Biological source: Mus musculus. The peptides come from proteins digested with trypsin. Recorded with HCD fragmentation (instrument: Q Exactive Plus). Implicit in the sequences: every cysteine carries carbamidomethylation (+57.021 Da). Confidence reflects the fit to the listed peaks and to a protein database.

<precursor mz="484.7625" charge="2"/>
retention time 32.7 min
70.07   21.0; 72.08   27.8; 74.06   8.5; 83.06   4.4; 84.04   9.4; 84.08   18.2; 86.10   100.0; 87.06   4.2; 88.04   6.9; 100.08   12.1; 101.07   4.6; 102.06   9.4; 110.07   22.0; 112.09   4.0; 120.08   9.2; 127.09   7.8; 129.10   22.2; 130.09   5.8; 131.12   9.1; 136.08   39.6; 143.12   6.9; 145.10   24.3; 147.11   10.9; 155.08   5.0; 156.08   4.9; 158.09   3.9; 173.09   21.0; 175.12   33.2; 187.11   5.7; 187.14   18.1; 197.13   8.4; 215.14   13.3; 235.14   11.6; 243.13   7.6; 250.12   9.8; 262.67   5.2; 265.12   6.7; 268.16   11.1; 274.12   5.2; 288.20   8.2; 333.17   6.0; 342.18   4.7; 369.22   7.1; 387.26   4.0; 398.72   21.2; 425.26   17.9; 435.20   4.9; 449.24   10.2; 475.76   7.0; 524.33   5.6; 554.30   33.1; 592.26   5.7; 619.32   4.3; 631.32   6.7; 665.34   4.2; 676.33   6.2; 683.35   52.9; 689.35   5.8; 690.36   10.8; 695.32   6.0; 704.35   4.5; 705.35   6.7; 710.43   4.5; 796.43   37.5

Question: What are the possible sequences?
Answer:
1. ATLEEHLR: secure

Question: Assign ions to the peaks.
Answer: imm(T) = 74.06, imm(E-H2O) = 84.04, imm(L/I) = 86.10, imm(E) = 102.06, imm(H) = 110.07, imm(R-NH3) = 112.09, a2 = 145.10, b2-H2O = 155.08, y1-NH3 = 158.09, b2 = 173.09, y1 = 175.12, int TL-CO = 187.14, int TL-H2O = 197.13, int TL = 215.14, int LE = 243.13, b3-H2O = 268.16, y2 = 288.20, y5-H2O++ = 333.17, y5++ = 342.18, y6++ = 398.72, y3 = 425.26, y7++ = 449.24, precursor-H2O++ = 475.76, y4 = 554.30, y5-H2O = 665.34, y5 = 683.35, y6 = 796.43

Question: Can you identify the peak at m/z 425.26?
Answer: m/z 425.26 = y3; the last 3 residues (HLR), charge 1+.

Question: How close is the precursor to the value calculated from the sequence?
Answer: Calc. m/z 484.7616, error +1.8 ppm.

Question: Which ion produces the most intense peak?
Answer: m/z 86.10 is imm(L/I): the immonium ion of leucine or isoleucine.